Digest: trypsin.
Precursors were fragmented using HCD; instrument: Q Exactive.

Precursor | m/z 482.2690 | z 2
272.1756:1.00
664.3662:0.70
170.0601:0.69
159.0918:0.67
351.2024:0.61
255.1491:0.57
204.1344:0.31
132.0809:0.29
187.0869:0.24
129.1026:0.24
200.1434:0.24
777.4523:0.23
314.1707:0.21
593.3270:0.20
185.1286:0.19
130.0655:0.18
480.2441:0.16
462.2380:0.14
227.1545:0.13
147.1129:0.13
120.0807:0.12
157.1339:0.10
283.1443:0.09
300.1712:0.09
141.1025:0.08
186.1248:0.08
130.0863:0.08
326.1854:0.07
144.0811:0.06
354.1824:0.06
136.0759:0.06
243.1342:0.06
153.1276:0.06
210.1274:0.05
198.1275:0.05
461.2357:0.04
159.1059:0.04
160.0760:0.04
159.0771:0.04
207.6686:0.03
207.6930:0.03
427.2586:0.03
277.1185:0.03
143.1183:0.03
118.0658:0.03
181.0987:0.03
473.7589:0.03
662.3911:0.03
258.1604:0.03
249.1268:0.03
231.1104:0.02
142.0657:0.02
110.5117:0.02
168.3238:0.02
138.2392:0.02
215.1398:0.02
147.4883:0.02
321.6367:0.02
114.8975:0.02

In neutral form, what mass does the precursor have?
The expression (m/z − 1.00728) × 2 evaluates to 962.523 Da.

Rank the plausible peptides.
WIALEFGK
Confidence in the match: very high

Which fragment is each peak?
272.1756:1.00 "a2"
664.3662:0.70 "y6"
170.0601:0.69 "?"
159.0918:0.67 "Imm-W"
351.2024:0.61 "y3"
255.1491:0.57 "?"
204.1344:0.31 "y2"
132.0809:0.29 "?"
187.0869:0.24 "?"
129.1026:0.24 "y1-H2O"
200.1434:0.24 "?"
777.4523:0.23 "y7"
314.1707:0.21 "internal ALE"
593.3270:0.20 "y5"
185.1286:0.19 "internal IA"
130.0655:0.18 "?"
480.2441:0.16 "y4"
462.2380:0.14 "y4-H2O"
227.1545:0.13 "?"
147.1129:0.13 "y1"
120.0807:0.12 "Imm-F"
157.1339:0.10 "internal IA-CO"
283.1443:0.09 "?"
300.1712:0.09 "b2"
141.1025:0.08 "?"
186.1248:0.08 "y2-H2O"
130.0863:0.08 "y1-NH3"
326.1854:0.07 "?"
144.0811:0.06 "?"
354.1824:0.06 "?"
136.0759:0.06 "?"
243.1342:0.06 "internal LE"
153.1276:0.06 "?"
210.1274:0.05 "?"
198.1275:0.05 "?"
461.2357:0.04 "internal ALEF"
159.1059:0.04 "?"
160.0760:0.04 "?"
159.0771:0.04 "?"
207.6686:0.03 "?"
207.6930:0.03 "?"
427.2586:0.03 "internal IALE"
277.1185:0.03 "internal EF"
143.1183:0.03 "?"
118.0658:0.03 "?"
181.0987:0.03 "?"
473.7589:0.03 "precursor-NH3^2"
662.3911:0.03 "?"
258.1604:0.03 "?"
249.1268:0.03 "?"
231.1104:0.02 "?"
142.0657:0.02 "?"
110.5117:0.02 "?"
168.3238:0.02 "?"
138.2392:0.02 "?"
215.1398:0.02 "internal LE-CO"
147.4883:0.02 "?"
321.6367:0.02 "?"
114.8975:0.02 "?"

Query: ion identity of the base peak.
The ion a2 accounts for m/z 272.1756: the first 2 residues (WI), charge 1+, minus CO.

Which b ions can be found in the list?
b2.